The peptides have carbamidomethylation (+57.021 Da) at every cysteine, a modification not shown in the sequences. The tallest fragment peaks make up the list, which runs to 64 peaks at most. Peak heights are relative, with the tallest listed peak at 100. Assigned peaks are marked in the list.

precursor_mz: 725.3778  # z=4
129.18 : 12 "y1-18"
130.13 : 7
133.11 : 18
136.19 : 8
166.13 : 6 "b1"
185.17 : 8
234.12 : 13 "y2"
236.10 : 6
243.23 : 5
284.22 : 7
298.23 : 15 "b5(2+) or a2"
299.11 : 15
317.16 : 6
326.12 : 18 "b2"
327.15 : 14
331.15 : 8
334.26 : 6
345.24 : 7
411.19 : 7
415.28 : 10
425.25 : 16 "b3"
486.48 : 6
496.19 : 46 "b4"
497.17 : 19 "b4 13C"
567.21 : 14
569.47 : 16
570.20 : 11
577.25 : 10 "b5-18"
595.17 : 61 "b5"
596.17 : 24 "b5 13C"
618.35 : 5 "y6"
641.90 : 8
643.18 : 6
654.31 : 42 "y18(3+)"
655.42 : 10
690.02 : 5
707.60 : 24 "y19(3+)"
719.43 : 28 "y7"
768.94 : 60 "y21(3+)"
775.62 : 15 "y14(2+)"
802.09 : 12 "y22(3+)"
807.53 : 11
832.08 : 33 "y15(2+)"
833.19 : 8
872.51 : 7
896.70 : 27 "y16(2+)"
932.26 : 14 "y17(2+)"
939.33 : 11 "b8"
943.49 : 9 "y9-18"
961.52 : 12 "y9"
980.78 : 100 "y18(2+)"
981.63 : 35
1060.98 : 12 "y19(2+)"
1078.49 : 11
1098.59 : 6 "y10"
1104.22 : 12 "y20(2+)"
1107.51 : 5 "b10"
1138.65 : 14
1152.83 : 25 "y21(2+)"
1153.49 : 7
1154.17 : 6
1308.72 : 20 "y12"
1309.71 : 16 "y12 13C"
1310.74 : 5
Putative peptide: [+27.9949]-HCVAVPSCPAELLKPIHEITAEAISK
Conf.: 0.85
Runners-up: none in contention
Monoisotopic mass: 2897.4779 Da
Share of listed intensity explained: 70%
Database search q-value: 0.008
Protein: Vitellogenin 7 precursor (vtg7, A3KMS4)
Species: Danio rerio

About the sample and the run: This one is from Danio rerio. Recorded for this sample: material: extracellular vesicles. The peptides come from proteins digested with trypsin. The mass spectrometer used was LTQ Orbitrap, with HCD as the fragmentation method. Fragment masses are of low resolution, good to about 0.5 m/z.